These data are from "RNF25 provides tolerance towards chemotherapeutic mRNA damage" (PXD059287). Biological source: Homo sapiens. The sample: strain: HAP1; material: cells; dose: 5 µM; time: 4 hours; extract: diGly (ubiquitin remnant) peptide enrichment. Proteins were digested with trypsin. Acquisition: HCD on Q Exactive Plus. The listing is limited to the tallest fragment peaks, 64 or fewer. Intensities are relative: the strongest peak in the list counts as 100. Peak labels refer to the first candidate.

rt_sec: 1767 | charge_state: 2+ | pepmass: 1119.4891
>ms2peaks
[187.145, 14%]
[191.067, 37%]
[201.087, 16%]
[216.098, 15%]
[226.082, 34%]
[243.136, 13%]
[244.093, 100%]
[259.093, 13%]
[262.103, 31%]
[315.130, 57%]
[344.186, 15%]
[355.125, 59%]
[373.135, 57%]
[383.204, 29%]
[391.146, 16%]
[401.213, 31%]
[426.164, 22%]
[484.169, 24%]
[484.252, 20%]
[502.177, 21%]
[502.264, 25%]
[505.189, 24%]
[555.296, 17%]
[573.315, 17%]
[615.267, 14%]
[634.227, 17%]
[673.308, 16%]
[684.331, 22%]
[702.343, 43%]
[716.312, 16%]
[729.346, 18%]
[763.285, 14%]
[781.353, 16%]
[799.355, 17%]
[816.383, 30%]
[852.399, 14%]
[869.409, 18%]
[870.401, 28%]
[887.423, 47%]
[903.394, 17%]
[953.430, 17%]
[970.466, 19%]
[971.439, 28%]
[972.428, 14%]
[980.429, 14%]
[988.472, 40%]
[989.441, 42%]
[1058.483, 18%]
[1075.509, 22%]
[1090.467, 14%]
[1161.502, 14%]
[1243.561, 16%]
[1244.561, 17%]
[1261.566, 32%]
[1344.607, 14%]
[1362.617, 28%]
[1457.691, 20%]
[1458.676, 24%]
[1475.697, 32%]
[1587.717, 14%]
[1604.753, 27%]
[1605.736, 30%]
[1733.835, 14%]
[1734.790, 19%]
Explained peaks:
- y2, 191.067
- y3, 262.103
- y4, 391.146
- y5, 505.189
- y6, 634.227
- b3, 401.213
- b4, 502.264
- b6, 702.343
- b7, 816.383
- b8, 887.423
- b9, 988.472
- b10, 1075.509
- b12, 1261.566
- b13, 1362.617
- b14, 1475.697
- b15, 1604.753
- y3-18, 244.093
- y4-18, 373.135
- b3-18, 383.204
- b4-18, 484.252
- b5-18, 555.296
- b6-18, 684.331
- b7-17, 799.355
- b8-18, 869.409
- b8-17, 870.401
- b9-18, 970.466
- b9-17, 971.439
- b10-17, 1058.483
- b12-18, 1243.561
- b13-18, 1344.607
- b14-18, 1457.691
- b14-17, 1458.676
- b14-18^2, 729.346
- b15-17, 1587.717
- b18-17^2, 980.429
- int. AE, 201.087
- int. LE, 243.136
- int. EE, 259.093
- int. AEN, 315.130
- int. EENE, 502.177
- b12-18 13C, 1244.561
Sequence: ASK[+114.0429]TAENATSGETLEENEAGD
Match confidence: very high, 99%
Modified residues: a diglycine remnant of ubiquitin on K3
Chemical formula: C87H140N26O43
Calculated mass: 2236.9568 Da
Intensity explained: 70%
Cleavages seen: 15 of 20
Protein: Proliferation-associated protein 2G4 (PA2G4, Q9UQ80)
Position in protein: 374-394
Observed mass: 2236.964 Da
Residues whose order the peaks leave open: A1-K3, A5-E6, G11-E12, G20-D21